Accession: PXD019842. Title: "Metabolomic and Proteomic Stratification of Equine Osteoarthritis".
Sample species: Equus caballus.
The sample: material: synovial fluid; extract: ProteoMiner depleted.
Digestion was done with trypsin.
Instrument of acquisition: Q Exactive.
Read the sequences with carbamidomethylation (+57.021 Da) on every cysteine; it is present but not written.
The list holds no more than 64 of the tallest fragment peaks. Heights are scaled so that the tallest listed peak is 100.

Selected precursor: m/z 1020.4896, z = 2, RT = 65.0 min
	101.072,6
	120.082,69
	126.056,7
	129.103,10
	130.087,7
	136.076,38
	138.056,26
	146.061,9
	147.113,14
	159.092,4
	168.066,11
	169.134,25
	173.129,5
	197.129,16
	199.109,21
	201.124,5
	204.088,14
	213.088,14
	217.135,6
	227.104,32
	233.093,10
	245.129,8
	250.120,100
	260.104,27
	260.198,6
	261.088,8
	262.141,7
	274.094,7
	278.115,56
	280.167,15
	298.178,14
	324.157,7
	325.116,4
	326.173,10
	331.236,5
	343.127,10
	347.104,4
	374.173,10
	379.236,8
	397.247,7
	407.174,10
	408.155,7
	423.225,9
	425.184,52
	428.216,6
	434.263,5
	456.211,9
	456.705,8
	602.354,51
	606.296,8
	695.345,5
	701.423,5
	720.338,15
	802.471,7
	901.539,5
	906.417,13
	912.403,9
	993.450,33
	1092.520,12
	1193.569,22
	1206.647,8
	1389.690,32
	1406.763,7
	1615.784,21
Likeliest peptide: NYFPEPVTVSWNCDALK - 99%
PTMs: only the fixed ones; Molecular formula: C93H134N22O28S; Calculated monoisotopic mass: 2038.9459 Da; From protein: Immunoglobulin heavy constant mu (IGHM, H9GZQ9); Residues: 160-176; Peptide ends: one end was not made by the enzyme
Annotated peaks: {"120.082": "F immonium", "129.103": "y1-H2O", "130.087": "y1-NH3", "136.076": "Y immonium", "147.113": "y1", "159.092": "W immonium", "169.134": "internal PV-CO", "173.129": "internal VT-CO", "197.129": "internal PV", "199.109": "internal PE-CO", "201.124": "internal VT", "217.135": "internal FP-CO", "227.104": "internal PE", "245.129": "internal FP", "250.120": "a2", "260.104": "b2-H2O", "260.198": "y2", "261.088": "b2-NH3", "278.115": "b2", "280.167": "internal PVT-H2O", "298.178": "internal PVT", "324.157": "internal PEP", "326.173": "internal EPV", "331.236": "y3", "347.104": "internal CDA", "374.173": "internal FPE", "397.247": "internal PVTV", "407.174": "b3-H2O", "408.155": "b3-NH3", "423.225": "internal PEPV", "425.184": "b3", "606.296": "y5", "695.345": "y12^2+", "720.338": "y6", "906.417": "y7", "993.450": "y8", "1092.520": "y9", "1193.569": "y10", "1389.690": "y12", "1615.784": "y14"}